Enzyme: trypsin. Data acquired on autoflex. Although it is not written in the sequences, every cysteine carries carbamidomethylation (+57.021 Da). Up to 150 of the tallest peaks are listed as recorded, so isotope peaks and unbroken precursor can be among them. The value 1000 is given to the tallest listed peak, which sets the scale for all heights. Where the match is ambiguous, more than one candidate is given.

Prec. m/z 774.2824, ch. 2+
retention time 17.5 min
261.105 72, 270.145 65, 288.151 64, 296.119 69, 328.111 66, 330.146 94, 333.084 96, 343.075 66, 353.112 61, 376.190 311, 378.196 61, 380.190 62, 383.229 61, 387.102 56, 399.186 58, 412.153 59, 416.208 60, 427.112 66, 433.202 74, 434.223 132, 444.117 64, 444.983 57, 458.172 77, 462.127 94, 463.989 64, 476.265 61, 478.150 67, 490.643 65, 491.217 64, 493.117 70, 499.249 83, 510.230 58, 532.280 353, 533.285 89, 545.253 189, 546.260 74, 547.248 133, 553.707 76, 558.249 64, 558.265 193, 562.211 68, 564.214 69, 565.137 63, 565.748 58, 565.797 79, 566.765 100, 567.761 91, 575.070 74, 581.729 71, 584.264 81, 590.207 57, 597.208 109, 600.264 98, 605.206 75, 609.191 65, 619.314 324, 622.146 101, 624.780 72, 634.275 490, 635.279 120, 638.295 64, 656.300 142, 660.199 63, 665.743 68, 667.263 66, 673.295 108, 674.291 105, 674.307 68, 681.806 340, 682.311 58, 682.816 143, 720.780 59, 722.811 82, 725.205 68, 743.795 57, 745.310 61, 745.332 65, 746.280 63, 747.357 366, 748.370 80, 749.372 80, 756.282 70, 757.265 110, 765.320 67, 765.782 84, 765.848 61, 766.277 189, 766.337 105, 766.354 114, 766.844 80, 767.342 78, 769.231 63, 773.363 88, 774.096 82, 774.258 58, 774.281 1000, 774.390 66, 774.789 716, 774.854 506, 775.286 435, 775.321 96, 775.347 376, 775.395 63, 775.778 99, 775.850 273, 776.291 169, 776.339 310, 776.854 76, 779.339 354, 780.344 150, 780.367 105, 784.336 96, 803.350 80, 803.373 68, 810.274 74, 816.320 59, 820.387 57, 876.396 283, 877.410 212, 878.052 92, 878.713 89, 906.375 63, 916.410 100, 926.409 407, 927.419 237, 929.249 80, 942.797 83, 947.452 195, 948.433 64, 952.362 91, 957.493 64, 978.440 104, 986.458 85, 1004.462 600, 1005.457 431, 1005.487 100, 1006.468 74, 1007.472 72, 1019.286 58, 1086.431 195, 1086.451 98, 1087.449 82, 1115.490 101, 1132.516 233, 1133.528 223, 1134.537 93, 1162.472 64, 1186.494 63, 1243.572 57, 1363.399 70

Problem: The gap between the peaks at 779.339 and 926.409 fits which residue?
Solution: The observed gap, 147.070, agrees with the residue mass of phenylalanine (F), 147.068.

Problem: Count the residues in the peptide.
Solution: It contains 13 residues.

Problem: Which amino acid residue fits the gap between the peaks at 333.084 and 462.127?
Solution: The separation is 129.043, consistent with glutamate (E) at residue mass 129.043.

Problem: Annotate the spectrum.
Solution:
333.084 b3
376.190 y3
444.117 b4-H2O
462.127 b4
532.280 y5
533.285 y5 13C
619.314 y6
622.146 b5
765.782 precursor-NH3++
769.231 b6
774.281 precursor++
774.789 precursor++ 13C
775.286 precursor++ 13C2
779.339 y7
780.344 y7 13C
926.409 y8
927.419 y8 13C
929.249 b7
1086.451 y9
1087.449 y9 13C

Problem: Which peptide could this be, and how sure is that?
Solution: GCDECFCSGVSNR
ID confidence: very strong, 99%
Apparently also in the isolation window: SVTEQGAELSNEER [z=2] - b3 288.151, y3 433.202, b5 545.253, y5 634.275, y6 747.357, y7 876.396, y9 1004.462, y10 1132.516